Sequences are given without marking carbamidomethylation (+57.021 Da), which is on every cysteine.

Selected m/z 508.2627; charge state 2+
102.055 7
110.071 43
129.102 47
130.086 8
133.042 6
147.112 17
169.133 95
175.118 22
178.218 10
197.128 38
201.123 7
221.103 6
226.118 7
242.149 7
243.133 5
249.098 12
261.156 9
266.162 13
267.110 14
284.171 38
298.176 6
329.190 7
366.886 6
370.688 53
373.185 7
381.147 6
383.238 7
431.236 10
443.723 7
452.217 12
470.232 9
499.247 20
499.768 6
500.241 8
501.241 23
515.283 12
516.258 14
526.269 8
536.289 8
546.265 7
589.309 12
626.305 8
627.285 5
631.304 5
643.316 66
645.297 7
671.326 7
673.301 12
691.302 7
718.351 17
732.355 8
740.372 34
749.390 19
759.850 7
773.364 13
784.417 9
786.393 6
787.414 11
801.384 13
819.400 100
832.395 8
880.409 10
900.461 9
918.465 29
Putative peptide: PVTGDYVHK 0.99
Modified residues: none
Elemental formula: C46H70N12O14
Matched intensity: 54%
Bonds covered: 6 of 8
Protein match: V-type proton ATPase 116 kDa subunit a 1 (ATP6V0A1, Q93050)
Protein positions: 209-217
Observed mass: 1014.511 Da
Stretches of unproven order: G4-Y6
Peak identities:
y1: 147.112
y2: 284.171
y3: 383.238
y6: 718.351
y7: 819.400
y8: 918.465
b2: 197.128
b3: 298.176
b7: 732.355
y1-H2O: 129.102
y1-NH3: 130.086
y2-H2O: 266.162
y5-H2O: 643.316
y7-H2O: 801.384
y8-H2O: 900.461
b5-H2O: 452.217
a2: 169.133
internal VT: 201.123
imm H: 110.071

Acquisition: Taxon: Homo sapiens. Sample details: material: retinal pigment epithelium, organelle-enriched fraction; clinical group: early AMD (Minnesota Grading System stage 2). Enzymatic digestion was performed using trypsin. Instrument = Orbitrap Fusion Lumos.